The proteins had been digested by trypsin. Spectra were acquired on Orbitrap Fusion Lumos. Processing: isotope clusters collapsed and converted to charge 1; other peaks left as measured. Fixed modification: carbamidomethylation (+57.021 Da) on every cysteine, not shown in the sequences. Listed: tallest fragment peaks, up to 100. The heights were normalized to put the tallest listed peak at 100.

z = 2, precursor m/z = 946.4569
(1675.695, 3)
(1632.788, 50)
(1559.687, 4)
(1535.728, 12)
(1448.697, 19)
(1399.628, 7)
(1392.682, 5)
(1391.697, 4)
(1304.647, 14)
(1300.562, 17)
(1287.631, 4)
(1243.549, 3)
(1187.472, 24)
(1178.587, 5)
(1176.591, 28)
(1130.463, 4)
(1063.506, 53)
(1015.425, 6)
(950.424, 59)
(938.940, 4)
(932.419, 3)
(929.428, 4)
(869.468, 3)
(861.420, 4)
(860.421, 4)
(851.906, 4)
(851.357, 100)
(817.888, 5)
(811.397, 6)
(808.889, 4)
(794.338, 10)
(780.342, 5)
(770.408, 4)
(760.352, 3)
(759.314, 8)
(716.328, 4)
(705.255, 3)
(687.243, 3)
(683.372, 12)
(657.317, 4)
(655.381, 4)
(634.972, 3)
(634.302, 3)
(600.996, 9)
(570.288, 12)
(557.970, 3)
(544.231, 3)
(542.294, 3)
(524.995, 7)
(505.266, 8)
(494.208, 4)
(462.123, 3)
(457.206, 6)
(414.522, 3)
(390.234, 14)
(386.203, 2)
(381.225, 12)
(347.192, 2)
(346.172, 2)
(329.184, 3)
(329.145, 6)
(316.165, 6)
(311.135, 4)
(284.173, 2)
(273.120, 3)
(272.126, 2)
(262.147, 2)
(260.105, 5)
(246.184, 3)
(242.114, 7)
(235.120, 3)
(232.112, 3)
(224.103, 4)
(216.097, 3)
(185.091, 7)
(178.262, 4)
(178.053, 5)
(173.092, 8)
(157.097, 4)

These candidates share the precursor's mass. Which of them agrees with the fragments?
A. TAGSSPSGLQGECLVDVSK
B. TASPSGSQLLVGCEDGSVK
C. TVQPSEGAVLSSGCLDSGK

Selected: B, TASPSGSQLLVGCEDGSVK. Matched b and y ions: 5 for A, 18 for B and 1 for C.

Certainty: confident
Peak assignments: 851.357 [y8], 950.424 [y9], 1063.506 [y10], 1632.788 [y16], 1176.591 [y11], 1448.697 [y14], 390.234 [y4], 1304.647 [y12], 570.288 [internal PSGSQL], 1535.728 [y15], 794.338 [y7], 173.092 [b2], 505.266 [y5], 185.091 [internal SP], 242.114 [b3-H2O], 457.206 [internal PSGSQ], 329.145 [internal SPSG], 811.397 [b9-H2O], 157.097 [internal VG], 716.328 [b8], 1391.697 [y13], 1559.687 [b16], 1287.631 [y12-NH3], 851.906 [y17-NH3²⁺], 860.421 [y17²⁺], 273.120 [internal GSQ], 932.419 [y9-H2O], 634.302 [y6], 329.184 [internal SQL], 216.097 [internal SQ], 246.184 [y2], 386.203 [internal GSQL], 272.126 [internal SPS]